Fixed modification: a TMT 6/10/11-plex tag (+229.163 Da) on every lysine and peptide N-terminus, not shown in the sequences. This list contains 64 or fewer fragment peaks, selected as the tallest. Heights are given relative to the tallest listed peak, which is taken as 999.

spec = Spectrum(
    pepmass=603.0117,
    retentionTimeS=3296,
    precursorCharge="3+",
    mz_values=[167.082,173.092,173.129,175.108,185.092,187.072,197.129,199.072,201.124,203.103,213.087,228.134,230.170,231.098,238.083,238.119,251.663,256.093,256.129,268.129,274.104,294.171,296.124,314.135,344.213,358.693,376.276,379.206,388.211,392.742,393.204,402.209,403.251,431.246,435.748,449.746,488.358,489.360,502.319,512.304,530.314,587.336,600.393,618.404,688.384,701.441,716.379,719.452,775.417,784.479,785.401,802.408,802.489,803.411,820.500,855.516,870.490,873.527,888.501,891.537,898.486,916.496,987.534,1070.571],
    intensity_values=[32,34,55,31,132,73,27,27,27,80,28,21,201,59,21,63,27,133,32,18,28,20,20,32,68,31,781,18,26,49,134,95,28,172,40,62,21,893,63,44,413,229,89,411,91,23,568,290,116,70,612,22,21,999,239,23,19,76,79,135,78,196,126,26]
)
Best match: NSVGESIATTELK (secure)
Modifications: only the fixed ones
Calculated mass: 1806.0140 Da
Error: -0.4 ppm
Matched intensity: 89%
Bond coverage: 12 of 12
Observed mass: 1806.013 Da
Fragment assignments:
m/z 173.092: int AT
m/z 173.129: int SI-28
m/z 175.108: int TT-28
m/z 185.092: int TT-18
m/z 187.072: int GE
m/z 201.124: int SI
m/z 203.103: int TT
m/z 213.087: int TE-18
m/z 230.170: intact tag
m/z 231.098: int TE
m/z 256.093: int GES-18
m/z 274.104: int GES
m/z 344.213: b1
m/z 376.276: y1
m/z 403.251: a2
m/z 431.246: b2
m/z 489.360: y2
m/z 502.319: a3
m/z 512.304: b3-18
m/z 530.314: b3
m/z 587.336: b4
m/z 600.393: y3-18
m/z 618.404: y3
m/z 688.384: a5
m/z 701.441: y4-18
m/z 716.379: b5
m/z 719.452: y4
m/z 775.417: a6
m/z 785.401: b6-18
m/z 802.489: y5-18
m/z 803.411: b6
m/z 820.500: y5
m/z 873.527: y6-18
m/z 888.501: a7
m/z 891.537: y6
m/z 898.486: b7-18
m/z 916.496: b7
m/z 987.534: b8
m/z 1070.571: b9-18

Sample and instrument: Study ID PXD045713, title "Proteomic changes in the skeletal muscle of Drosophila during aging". The sample was taken from Drosophila melanogaster. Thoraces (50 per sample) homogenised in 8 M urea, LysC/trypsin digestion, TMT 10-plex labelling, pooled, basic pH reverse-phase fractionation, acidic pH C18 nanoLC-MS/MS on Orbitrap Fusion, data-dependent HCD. The peptides result from digestion with trypsin. The spectra come from Orbitrap Fusion, and fragmentation was by HCD.